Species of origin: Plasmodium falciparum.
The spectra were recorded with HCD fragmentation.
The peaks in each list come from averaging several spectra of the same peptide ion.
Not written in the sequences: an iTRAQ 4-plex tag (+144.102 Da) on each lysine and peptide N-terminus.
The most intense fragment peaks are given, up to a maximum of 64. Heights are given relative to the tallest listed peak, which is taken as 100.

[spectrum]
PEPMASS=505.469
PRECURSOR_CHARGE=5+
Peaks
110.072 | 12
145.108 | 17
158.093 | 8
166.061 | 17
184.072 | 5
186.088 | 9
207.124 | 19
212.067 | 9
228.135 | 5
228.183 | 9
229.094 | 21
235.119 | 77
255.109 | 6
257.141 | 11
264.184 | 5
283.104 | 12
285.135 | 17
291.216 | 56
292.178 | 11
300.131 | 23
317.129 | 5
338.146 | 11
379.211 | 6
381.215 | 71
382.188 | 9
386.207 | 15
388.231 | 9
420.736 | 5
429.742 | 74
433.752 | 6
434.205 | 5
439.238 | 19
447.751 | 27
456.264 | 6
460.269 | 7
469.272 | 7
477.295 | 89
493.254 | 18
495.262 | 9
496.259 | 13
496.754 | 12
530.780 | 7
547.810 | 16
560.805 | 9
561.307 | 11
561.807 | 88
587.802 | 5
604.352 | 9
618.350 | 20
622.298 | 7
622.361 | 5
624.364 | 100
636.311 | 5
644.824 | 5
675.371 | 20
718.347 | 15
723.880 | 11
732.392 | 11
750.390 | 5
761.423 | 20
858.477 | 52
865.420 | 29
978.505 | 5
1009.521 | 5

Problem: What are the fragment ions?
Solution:
  624.364 y3
  477.295 y2
  561.807 b7++
  235.119 PH internal
  429.742 y5++
  381.215 y4++
  291.216 y1
  858.477 y5
  447.751 b5++
  300.131 NNA internal
  229.094 NN internal
  761.423 y4
  675.371 b9++
  618.350 b8++
  439.238 b5-NH3++
  207.124 PH-CO internal
  493.254 b3
  145.108 intact tag
  285.135 HF internal
  496.259 b6-H2O++
  496.754 b6-NH3++
  110.072 Imm-H
  732.392 b10++
  257.141 HF-CO internal
  292.178 b1
  723.880 b10-NH3++
  388.231 KD internal
  495.262 y6++
  186.088 NA internal
  382.188 PHF internal
  158.093 NA-CO internal
  622.298 b4
  530.780 y7++
  460.269 y2-NH3
  379.211 b2
  636.311 y9-NH3++
  587.802 y8++
  228.135 LN internal
  264.184 a1
  644.824 y9++
  1009.521 b6
  317.129 NAM internal

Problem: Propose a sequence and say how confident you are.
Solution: FSNEKDLLNNAMPHFWK
Confidence: almost certain

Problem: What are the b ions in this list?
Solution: b1, b2, b3, b4, b5, b6, b7, b8, b9 and b10.

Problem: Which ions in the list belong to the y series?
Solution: y1, y2, y3, y4, y5, y6, y7, y8 and y9.